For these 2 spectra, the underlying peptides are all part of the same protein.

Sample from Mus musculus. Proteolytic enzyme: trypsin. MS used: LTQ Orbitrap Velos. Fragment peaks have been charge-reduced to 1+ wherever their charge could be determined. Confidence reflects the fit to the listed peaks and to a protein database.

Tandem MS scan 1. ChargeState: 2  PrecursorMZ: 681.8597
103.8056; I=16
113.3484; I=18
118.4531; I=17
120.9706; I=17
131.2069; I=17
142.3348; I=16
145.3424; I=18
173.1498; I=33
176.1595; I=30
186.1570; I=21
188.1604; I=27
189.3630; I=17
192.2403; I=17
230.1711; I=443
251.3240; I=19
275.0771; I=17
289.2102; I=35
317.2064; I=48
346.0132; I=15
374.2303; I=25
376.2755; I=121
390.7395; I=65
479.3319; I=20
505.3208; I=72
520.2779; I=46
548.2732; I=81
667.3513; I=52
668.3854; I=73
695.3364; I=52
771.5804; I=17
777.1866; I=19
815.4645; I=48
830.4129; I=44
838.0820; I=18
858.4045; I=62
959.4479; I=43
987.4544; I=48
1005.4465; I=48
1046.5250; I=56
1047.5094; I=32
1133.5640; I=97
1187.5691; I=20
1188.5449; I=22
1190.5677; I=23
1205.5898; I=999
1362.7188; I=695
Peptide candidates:
* (tmt)-SGC(pam)FYQ(deam)K(tmt), probability 99%
Peak identities: 376.2755: y1 +K(tmt); 505.3208: y2 +Q(deam); 668.3854: y3 +Y; 815.4645: y4 +F; 1046.5250: y6 +GC(pam); 317.2064: b1 +(tmt)-S; 374.2303: b2 +G; 548.2732: b3 +C(pam); 695.3364: b4 +F; 858.4045: b5 +Y; 987.4544: b6 +Q(deam); 289.2102: a1; 520.2779: a3; 667.3513: a4; 830.4129: a5; 1362.7188: prec; 230.1711: whole tag

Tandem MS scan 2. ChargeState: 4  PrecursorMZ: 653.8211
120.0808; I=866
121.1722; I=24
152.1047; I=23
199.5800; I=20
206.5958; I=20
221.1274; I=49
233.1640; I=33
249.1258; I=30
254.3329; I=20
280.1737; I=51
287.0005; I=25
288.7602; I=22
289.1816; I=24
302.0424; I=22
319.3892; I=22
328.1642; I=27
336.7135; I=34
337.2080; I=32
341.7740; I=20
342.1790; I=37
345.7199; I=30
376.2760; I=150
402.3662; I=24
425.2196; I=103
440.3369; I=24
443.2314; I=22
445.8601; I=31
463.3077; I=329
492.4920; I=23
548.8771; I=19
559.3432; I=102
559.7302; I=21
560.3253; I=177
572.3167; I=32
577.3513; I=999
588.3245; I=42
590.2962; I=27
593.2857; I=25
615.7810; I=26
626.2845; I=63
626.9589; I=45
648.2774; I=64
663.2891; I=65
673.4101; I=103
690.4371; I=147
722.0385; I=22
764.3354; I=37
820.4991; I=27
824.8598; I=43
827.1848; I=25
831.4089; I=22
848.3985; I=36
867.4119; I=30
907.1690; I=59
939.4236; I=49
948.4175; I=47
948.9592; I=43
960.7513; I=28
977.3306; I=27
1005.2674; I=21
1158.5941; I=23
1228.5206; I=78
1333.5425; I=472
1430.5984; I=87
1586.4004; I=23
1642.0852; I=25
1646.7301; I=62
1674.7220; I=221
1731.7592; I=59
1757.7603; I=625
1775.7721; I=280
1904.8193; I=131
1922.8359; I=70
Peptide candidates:
* FSEHFSIHC(pam)C(pam)PPFTFLNSK(tmt), probability 99%
Peak identities: 376.2760: y1 +K(tmt); 463.3077: y2 +S; 577.3513: y3 +N; 289.1816: y3++; 690.4371: y4 +L; 345.7199: y4++; 648.2774: b5; 848.3985: b7 +SI; 1333.5425: b10 +HC(pam)C(pam); 1430.5984: b11 +P; 764.3354: b12++ +P; 1674.7220: b13 +F; 1775.7721: b14 +T; 1922.8359: b15 +F; 559.3432: y3-H2O; 560.3253: y3-NH3; 280.1737: y3-H2O++; 673.4101: y4-NH3; 336.7135: y4-H2O++; 337.2080: y4-NH3++; 1757.7603: b14-H2O; 1904.8193: b15-H2O; 1646.7301: a13; 221.1274: internal FT-CO; 249.1258: internal FT; 342.1790: internal PPF; 443.2314: internal PPFT; 590.2962: internal PPFTF; 120.0808: immonium F

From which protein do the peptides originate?
Myelin-associated oligodendrocyte basic protein (Mobp, Q9D2P8).

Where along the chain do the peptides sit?
FSEHFSIHCCPPFTFLNSK (18-36), SGCFYQK (49-55).

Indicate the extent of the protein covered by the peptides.
The covered part amounts to 26 of 170 residues (15%).